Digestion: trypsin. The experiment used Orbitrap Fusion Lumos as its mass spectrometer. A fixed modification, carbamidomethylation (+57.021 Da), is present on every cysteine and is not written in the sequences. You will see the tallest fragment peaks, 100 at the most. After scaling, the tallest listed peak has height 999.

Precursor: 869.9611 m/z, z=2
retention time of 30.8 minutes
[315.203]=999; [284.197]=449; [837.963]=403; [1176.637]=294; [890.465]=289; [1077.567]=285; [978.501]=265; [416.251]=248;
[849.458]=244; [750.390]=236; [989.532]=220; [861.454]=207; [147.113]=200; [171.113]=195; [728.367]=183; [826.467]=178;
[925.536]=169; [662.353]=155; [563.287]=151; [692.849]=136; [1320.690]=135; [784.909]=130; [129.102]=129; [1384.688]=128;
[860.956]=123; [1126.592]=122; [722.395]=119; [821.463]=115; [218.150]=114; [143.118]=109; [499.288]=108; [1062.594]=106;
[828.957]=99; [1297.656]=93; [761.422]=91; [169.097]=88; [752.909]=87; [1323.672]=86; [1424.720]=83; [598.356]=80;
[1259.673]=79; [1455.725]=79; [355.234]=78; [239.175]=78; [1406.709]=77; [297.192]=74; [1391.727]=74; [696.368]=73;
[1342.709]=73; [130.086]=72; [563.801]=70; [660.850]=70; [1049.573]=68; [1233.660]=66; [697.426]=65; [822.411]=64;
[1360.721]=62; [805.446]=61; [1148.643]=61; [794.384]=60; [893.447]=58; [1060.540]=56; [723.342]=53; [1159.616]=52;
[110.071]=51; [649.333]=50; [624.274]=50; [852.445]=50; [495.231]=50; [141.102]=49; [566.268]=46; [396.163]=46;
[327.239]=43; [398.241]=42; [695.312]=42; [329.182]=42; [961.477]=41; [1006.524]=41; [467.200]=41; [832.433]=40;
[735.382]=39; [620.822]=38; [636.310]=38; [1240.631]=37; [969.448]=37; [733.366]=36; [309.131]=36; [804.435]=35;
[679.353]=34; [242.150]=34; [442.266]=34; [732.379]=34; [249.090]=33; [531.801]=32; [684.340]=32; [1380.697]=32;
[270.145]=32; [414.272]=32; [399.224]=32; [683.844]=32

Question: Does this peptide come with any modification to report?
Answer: Yes. Present: oxidation on M13.

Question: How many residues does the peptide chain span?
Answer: Length: 17 residues.

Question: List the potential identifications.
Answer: GLLASGNHVEVVM[+15.9949]TPAK - very strong, 99%

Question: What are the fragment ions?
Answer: 315.203 y3 | 284.197 b3 | 837.963 precursor-64^2 | 1176.637 b12 | 890.465 y8 | 1077.567 b11 | 978.501 b10 | 416.251 y4 | 849.458 b9 | 750.390 b8 | 989.532 y9 | 861.454 precursor-17^2 | 147.113 y1 | 171.113 b2 | 728.367 y14^2 | 826.467 y8-64 | 925.536 y9-64 | 662.353 y6 | 563.287 y5 | 692.849 y13^2 | 1320.690 y13-64 | 784.909 y15^2 | 129.102 y1-18 | 1384.688 y13 | 860.956 precursor-18^2 | 1126.592 y10 | 722.395 a8 | 821.463 a9 | 218.150 y2 | 143.118 a2 | 499.288 b6 | 1062.594 y10-64 | 1297.656 y12 | 761.422 y7 | 169.097 internal PA | 752.909 y15-64^2 | 1323.672 b13 | 1424.720 b14 | 598.356 y6-64 | 1259.673 b13-64 | 1455.725 y14 | 355.234 b4 | 1406.709 b14-18 | 297.192 y3-18 | 1391.727 y14-64 | 696.368 y14-64^2 | 130.086 y1-17 | 563.801 y10^2 | 660.850 y13-64^2 | 1049.573 a11 | 1233.660 y12-64 | 697.426 y7-64 | 1360.721 b14-64 | 1148.643 a12 | 1060.540 b11-17 | 1159.616 b12-17 | 110.071 imm(H) | 649.333 y12^2 | 141.102 internal PA-28 | 396.163 internal SGNH | 327.239 a4 | 398.241 y4-18 | 329.182 internal LASG | 961.477 b10-17 | 832.433 b9-17 | 620.822 y11^2 | 1240.631 y11 | 733.366 b8-17 | 309.131 internal GNH | 442.266 b5 | 732.379 b8-18 | 249.090 internal M[+15.9949]T | 531.801 y10-64^2 | 684.340 y13-17^2 | 270.145 internal TPA | 414.272 a5 | 399.224 y4-17 | 683.844 y13-18^2